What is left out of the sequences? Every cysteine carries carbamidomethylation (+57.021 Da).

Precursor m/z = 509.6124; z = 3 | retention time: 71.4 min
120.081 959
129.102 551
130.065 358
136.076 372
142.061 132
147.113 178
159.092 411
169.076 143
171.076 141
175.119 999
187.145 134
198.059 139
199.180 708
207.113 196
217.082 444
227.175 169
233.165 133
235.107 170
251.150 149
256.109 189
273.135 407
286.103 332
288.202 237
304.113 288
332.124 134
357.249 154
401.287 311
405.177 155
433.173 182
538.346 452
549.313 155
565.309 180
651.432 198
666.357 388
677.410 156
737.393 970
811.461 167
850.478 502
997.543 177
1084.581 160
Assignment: ILTDSFIATFKDR - 0.99
Theoretical neutral mass: 1525.8140 Da; Precursor mass error: +0.9 ppm; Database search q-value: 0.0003; Measured neutral mass: 1525.815 Da; Order not shown by the fragments: T3-D4, F10-D12
Fragment assignments:
120.081  Imm-F
175.119  y1
199.180  a2
207.113  internal-SF-CO
217.082  internal-TD
227.175  b2
235.107  internal-SF
286.103  internal-TDS-H2O
304.113  internal-TDS
565.309  y4
666.357  y5
737.393  y6
850.478  y7
997.543  y8
1084.581  y9
Probably mixed in: NWLGDECLHLIR [z=3] - y2 288.202, y3 401.287, y4 538.346, y5 651.432, y6 811.461

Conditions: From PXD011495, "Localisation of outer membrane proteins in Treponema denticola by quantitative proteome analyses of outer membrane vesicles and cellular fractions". In terms of species, the sample is from Treponema denticola ATCC 35405. Recorded for this sample: strain: ATCC 35405. Proteins were digested with trypsin. Acquisition was done on Q Exactive.